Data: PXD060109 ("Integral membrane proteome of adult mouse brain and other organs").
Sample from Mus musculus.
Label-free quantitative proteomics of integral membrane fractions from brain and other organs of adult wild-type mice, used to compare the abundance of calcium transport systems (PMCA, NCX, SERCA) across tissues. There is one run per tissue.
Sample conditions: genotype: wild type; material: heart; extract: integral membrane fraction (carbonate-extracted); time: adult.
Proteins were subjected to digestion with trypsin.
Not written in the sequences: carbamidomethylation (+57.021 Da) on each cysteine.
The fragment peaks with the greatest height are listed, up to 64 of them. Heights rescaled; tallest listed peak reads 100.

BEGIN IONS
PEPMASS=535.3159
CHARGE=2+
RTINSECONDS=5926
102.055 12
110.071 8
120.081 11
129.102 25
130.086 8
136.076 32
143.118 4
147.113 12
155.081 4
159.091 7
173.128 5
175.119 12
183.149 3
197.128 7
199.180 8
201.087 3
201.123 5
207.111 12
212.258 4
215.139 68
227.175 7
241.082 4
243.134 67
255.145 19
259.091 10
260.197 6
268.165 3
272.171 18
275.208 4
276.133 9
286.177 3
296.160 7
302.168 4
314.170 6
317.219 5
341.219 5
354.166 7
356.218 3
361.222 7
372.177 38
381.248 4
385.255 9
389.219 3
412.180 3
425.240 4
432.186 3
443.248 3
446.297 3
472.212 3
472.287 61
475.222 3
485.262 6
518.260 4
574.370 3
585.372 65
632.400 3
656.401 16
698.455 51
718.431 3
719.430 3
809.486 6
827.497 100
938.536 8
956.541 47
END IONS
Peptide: IEELLSLPR, very strong, 99%
Modifications: none
Elemental formula: C48H84N12O15
Monoisotopic mass: 1068.6179 Da
Error: -0.6 ppm
Explained intensity: 72%
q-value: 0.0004
Protein match: Complex I assembly factor TIMMDC1, mitochondrial (Timmdc1, Q8BUY5)
Taxon: Mus musculus
Observed mass: 1068.617 Da
Annotated peaks:
- y7, 827.497
- a2, 215.139
- b2, 243.134
- y5, 585.372
- y4, 472.287
- y6, 698.455
- y8, 956.541
- b3, 372.177
- y2-NH3, 255.145
- y2, 272.171
- y1, 175.119
- imm E, 102.055
- internal-EE, 259.091
- y3, 385.255
- internal-LL-CO, 199.180
- y8-H2O, 938.536
- internal-LL, 227.175
- b3-H2O, 354.166
- b4, 485.262
- y7-H2O, 809.486
- y6-NH3^2, 341.219
- internal-LS, 201.123
- internal-LS-CO, 173.128
- internal-EE-H2O, 241.082
- internal-ELL, 356.218
- internal-ELLS, 443.248